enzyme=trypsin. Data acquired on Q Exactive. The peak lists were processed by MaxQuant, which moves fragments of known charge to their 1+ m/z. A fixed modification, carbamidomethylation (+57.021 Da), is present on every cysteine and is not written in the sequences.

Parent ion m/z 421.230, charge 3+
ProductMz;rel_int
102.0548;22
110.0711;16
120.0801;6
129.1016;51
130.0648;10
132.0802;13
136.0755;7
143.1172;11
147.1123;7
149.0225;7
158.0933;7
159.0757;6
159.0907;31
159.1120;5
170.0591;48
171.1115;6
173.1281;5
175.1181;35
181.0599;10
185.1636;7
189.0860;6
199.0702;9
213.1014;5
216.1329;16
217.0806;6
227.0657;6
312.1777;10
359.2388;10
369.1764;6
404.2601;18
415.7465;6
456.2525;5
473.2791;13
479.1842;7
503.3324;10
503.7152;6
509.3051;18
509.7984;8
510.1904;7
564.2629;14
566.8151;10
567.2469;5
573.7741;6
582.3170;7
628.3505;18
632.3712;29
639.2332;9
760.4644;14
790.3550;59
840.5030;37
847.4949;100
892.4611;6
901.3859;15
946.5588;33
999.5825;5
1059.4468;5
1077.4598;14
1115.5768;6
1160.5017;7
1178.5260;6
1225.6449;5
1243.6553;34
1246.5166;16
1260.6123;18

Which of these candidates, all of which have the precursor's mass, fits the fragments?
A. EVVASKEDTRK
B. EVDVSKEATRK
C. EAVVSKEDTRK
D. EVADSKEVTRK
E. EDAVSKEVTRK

E; EDAVSKEVTRK.

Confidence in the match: 0.99
Peak annotations: 102.05 a1; 129.10 y1-H2O; 147.11 y1; 217.08 a2; 227.07 b2-H2O; 404.26 y3; 503.33 y4; 509.31 y9^2; 566.82 y10^2; 632.37 y5; 760.46 y6; 847.49 y7; 946.56 y8; 999.58 y9-H2O; 1115.58 b10